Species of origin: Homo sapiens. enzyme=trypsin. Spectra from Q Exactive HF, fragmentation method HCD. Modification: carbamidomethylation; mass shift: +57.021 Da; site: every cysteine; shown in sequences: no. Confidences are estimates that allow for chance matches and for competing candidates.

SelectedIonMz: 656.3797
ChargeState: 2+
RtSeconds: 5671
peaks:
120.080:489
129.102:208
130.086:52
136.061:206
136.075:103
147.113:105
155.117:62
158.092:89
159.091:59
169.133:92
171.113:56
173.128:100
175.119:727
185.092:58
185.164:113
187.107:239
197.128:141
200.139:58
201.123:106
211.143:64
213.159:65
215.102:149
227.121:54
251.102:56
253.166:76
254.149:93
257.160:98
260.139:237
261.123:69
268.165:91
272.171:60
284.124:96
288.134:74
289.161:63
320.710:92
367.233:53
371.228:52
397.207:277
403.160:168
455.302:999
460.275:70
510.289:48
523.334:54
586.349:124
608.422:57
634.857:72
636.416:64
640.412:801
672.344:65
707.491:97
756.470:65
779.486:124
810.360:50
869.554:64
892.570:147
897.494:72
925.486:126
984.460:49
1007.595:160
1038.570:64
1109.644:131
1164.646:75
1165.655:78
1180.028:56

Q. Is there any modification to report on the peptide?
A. Yes. What should be reported: an acetaldehyde adduct on the N-terminus.

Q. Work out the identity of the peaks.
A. y1 at 175.119, y6 at 640.412, y6++ at 320.710, y8++ at 455.302, y10++ at 586.349, b2 at 288.134, b3 at 403.160, b5 at 672.344, b8 at 925.486, b9 at 1038.570, y1-NH3 at 158.092, y2-NH3 at 257.160, y7-NH3 at 779.486, y8-NH3 at 892.570, y9-NH3 at 1007.595, a2 at 260.139, a8 at 897.494, internal VI-CO at 185.164, internal VI at 213.159, internal PGV at 254.149, internal PGVI at 367.233, immonium F at 120.080

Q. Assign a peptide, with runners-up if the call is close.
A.
1. (+26)-NFDLRPGVIVR: 85%

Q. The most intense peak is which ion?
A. The ion at m/z 455.302 is y8++, corresponding to the last 8 residues (LRPGVIVR), charge 2+.

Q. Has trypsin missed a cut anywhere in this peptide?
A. None present.

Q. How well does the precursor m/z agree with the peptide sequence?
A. From the calculated m/z, 656.3802, an error of -0.8 ppm follows.